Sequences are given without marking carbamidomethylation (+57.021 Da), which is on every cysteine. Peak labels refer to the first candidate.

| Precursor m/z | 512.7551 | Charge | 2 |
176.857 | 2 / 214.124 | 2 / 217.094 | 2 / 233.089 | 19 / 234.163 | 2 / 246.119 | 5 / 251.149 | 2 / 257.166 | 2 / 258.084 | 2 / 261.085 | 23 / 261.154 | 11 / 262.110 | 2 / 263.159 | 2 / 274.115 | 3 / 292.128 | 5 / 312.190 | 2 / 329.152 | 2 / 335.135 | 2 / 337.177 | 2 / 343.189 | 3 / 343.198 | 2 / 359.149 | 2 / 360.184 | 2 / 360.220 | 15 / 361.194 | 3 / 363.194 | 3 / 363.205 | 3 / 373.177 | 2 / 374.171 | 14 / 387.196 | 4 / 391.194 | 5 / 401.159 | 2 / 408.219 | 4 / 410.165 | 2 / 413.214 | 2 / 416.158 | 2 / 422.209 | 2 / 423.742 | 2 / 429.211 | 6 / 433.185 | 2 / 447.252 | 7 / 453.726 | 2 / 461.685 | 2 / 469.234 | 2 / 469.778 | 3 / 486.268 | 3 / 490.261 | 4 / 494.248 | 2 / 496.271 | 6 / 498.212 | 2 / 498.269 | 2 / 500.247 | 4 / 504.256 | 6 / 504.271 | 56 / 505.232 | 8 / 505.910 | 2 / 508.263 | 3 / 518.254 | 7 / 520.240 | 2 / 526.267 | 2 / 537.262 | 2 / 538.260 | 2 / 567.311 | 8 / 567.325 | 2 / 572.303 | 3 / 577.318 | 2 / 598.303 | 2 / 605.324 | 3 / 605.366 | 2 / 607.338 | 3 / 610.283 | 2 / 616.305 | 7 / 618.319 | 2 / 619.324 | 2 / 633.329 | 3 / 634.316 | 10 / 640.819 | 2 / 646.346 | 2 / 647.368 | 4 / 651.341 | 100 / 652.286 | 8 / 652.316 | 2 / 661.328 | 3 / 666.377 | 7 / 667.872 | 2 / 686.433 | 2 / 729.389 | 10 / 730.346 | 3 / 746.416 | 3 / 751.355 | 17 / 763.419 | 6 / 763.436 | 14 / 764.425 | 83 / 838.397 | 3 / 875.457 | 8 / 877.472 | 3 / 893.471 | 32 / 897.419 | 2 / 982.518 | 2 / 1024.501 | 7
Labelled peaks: 261.154 -> y2 +NK | 360.220 -> y3 +V | 447.252 -> y4 +S | 504.271 -> y5 +G | 651.341 -> y6 +F | 764.425 -> y7 +L | 893.471 -> y8 +E | 261.085 -> b2 +ME | 374.171 -> b3 +L | 343.198 -> y3-NH3 | 486.268 -> y5-H2O | 633.329 -> y6-H2O | 634.316 -> y6-NH3 | 746.416 -> y7-H2O | 875.457 -> y8-H2O | 1024.501 -> precursor | 274.115 -> internal FGS-H2O | 292.128 -> internal FGS | 391.194 -> internal FGSV
Interpretation: MELFGSVNK - very strong, 99%
Modifications: none; Intensity explained: 58%; Bond coverage: 7 of 8

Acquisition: Digested with trypsin.